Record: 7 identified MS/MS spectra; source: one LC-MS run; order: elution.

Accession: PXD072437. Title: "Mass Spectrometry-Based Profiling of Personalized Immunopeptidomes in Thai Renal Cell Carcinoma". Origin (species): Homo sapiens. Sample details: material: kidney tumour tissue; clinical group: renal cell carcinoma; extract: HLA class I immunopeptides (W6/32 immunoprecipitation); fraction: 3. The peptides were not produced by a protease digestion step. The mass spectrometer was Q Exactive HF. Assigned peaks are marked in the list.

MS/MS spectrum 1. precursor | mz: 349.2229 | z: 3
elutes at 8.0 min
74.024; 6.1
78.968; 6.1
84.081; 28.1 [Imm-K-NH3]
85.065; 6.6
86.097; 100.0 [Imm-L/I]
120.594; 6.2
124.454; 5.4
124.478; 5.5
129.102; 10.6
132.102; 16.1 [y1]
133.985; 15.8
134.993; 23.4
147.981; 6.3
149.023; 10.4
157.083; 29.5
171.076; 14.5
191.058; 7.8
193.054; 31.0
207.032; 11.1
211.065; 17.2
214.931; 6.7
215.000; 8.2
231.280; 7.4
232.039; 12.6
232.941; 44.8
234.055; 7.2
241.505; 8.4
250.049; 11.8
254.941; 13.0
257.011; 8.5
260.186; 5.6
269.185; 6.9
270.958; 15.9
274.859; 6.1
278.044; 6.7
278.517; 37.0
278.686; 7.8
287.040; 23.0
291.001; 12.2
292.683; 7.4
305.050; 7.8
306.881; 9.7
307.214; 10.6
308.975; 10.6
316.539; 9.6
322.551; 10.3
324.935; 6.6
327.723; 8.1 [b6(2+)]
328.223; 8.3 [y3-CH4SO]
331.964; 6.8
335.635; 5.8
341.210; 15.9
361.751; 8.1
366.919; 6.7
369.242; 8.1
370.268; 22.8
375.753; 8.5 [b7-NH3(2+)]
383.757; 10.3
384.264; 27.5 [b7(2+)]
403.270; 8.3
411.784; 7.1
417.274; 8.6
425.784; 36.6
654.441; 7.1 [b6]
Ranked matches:
  KRLKGALM(ox)L (confidence 85%)

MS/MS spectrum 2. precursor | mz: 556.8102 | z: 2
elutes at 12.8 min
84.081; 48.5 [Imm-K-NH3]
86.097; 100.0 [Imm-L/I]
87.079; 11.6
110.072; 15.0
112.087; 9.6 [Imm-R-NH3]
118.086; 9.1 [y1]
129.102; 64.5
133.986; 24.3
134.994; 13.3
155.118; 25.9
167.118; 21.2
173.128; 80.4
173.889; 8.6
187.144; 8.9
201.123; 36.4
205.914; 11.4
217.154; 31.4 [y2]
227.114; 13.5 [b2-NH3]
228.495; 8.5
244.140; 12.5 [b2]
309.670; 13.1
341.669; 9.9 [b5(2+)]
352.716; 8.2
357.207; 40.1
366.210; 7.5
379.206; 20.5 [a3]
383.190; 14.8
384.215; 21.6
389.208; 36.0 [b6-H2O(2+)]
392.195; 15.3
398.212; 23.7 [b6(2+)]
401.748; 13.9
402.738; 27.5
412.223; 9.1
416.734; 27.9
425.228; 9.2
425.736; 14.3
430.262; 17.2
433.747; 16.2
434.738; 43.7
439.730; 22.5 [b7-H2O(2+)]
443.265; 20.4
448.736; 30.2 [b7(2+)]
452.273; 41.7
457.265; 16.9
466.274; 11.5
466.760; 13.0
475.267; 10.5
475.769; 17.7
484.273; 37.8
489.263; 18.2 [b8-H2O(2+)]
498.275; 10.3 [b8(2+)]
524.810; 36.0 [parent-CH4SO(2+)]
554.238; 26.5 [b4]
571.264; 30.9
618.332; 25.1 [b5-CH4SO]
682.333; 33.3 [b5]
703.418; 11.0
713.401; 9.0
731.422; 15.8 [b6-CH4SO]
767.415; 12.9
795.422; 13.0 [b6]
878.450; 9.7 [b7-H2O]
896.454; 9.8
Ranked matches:
  SRYM(ox)KLTVV (confidence 99%)

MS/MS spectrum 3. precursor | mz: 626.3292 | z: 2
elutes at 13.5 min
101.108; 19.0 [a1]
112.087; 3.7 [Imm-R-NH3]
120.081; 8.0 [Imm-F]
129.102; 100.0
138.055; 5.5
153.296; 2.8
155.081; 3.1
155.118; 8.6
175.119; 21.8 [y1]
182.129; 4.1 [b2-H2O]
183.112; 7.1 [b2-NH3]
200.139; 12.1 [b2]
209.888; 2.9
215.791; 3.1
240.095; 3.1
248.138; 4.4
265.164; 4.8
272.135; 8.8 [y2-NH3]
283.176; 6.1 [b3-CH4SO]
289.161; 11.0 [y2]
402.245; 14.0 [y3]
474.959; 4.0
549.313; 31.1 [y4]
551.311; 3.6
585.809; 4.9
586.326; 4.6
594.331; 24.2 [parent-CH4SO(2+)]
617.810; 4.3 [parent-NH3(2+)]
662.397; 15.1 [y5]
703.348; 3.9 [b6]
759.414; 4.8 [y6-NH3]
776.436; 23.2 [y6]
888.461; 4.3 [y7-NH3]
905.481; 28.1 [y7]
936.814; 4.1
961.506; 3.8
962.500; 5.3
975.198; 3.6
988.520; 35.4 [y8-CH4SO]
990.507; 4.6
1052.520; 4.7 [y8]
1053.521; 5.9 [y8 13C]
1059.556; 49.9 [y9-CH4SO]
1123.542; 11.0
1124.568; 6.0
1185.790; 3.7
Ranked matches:
  KAM(ox)ENLFINR (confidence 99%)

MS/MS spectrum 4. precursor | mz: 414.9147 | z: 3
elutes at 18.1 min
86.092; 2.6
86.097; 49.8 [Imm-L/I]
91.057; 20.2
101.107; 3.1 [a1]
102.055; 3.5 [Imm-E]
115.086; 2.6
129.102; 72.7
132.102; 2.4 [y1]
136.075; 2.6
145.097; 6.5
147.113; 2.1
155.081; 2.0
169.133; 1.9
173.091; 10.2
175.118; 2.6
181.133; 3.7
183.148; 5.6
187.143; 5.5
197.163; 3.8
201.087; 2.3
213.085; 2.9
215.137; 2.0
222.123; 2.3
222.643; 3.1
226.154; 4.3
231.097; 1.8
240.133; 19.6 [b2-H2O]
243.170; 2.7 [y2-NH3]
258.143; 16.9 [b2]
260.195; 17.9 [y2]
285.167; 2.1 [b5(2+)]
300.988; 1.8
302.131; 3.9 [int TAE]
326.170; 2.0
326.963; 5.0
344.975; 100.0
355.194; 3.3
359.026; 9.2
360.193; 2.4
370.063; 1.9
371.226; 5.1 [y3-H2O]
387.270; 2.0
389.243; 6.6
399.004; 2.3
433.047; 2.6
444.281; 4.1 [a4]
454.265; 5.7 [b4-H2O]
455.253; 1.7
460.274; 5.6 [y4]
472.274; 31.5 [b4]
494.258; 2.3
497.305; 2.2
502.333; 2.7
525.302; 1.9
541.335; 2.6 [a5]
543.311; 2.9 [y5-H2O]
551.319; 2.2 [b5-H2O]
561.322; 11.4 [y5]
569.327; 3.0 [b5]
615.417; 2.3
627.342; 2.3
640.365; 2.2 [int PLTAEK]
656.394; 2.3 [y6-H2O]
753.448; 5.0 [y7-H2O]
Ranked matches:
  KETIPLTAEKL (confidence 99%)

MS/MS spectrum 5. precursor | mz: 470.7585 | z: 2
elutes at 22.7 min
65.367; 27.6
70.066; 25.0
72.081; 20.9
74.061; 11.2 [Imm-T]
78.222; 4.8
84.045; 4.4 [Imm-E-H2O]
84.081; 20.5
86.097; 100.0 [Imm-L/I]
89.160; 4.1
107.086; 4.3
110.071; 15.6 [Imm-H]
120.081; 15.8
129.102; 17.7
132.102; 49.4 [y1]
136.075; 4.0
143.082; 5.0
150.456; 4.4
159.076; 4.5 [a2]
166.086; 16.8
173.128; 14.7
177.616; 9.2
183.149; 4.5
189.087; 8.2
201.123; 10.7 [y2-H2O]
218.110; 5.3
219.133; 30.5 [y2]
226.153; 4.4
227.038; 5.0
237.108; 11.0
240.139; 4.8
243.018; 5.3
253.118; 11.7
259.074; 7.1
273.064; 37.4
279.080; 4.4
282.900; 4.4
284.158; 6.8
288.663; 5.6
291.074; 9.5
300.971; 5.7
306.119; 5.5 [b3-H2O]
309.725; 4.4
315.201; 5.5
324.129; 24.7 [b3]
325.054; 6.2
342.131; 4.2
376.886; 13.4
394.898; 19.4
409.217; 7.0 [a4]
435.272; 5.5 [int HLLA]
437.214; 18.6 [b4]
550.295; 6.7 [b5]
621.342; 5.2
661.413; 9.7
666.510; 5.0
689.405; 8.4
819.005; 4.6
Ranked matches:
  GEHLLATSL (confidence 99%)

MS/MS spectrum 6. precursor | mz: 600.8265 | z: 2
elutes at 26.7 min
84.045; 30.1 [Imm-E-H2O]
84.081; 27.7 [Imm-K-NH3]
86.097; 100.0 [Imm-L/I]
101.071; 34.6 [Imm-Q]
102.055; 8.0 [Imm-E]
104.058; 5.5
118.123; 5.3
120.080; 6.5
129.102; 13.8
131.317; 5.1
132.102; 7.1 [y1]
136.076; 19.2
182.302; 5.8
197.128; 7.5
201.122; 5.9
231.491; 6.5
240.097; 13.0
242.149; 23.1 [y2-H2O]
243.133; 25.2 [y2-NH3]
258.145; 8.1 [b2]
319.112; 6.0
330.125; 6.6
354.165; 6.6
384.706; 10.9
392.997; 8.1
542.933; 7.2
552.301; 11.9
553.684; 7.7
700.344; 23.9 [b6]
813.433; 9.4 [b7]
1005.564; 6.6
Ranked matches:
  KELEAEIQQL (confidence 90%)

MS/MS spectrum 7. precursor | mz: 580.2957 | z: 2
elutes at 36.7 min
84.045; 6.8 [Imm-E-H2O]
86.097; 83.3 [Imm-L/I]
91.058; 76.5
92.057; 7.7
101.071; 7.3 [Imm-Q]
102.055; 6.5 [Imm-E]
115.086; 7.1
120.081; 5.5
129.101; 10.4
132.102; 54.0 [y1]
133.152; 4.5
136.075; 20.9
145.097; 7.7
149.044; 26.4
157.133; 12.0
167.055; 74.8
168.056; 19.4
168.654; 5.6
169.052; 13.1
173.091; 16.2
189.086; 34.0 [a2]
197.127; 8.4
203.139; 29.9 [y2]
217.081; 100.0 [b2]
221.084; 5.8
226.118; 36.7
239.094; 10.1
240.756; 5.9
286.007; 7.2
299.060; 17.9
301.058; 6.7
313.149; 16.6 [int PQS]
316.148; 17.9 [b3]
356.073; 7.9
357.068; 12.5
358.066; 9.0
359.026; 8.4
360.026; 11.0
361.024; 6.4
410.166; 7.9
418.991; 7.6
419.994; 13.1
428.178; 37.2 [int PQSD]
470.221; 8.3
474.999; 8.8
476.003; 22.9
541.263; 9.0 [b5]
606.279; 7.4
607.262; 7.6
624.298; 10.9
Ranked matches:
  SEVPQSDLTAL (confidence 98%)